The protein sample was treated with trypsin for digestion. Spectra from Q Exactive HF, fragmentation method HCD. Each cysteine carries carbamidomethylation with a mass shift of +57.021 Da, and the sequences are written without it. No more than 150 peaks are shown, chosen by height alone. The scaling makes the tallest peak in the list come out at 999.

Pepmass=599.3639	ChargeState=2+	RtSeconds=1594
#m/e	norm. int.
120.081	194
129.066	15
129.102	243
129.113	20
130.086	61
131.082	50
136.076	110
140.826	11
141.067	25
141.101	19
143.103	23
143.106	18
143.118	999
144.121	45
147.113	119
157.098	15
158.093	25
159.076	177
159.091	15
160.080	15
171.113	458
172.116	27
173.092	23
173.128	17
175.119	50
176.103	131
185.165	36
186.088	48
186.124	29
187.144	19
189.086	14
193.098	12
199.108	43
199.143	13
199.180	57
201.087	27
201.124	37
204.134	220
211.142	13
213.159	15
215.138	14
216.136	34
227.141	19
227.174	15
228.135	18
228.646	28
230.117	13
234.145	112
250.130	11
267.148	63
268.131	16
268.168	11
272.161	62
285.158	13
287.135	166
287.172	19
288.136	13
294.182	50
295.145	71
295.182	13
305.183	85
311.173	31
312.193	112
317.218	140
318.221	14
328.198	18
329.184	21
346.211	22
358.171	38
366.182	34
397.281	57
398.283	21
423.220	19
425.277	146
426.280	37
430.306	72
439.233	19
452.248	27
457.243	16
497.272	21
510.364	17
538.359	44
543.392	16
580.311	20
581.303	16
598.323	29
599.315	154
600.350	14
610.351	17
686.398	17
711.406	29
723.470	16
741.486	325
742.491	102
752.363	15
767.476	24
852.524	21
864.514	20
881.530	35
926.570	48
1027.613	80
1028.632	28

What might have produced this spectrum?
#1 AVTGQPTLIIGK (99%)

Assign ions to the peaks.
147.113 y1; 204.134 y2; 317.218 y3; 430.306 y4; 543.392 y5; 741.486 y7; 926.570 y9; 1027.613 y10; 171.113 b2; 272.161 b3; 329.184 b4; 457.243 b5; 129.102 y1-H2O; 130.086 y1-NH3; 186.124 y2-H2O; 723.470 y7-H2O; 852.524 y8-NH3; 311.173 b4-H2O; 439.233 b5-H2O; 143.118 a2; 131.082 internal TG-CO; 141.067 internal TG-H2O; 158.093 internal GQ-CO; 159.076 internal TG; 173.128 internal VT-CO; 186.088 internal GQ; 187.144 internal TL-CO; 199.108 internal PT; 199.180 internal LI-CO; 201.124 internal VT; 215.138 internal TL; 227.174 internal LI; 287.135 internal TGQ; 294.182 internal PTL-H2O; 312.193 internal PTL; 397.281 internal LIIG; 425.277 internal PTLI; 538.359 internal PTLII; 144.121 a2 iso1; 160.080 internal TG iso1; 172.116 b2 iso1; 288.136 internal TGQ iso1; 295.182 internal PTL-H2O iso1; 318.221 y3 iso1; 398.283 internal LIIG iso1; 426.280 internal PTLI iso1; 742.491 y7 iso1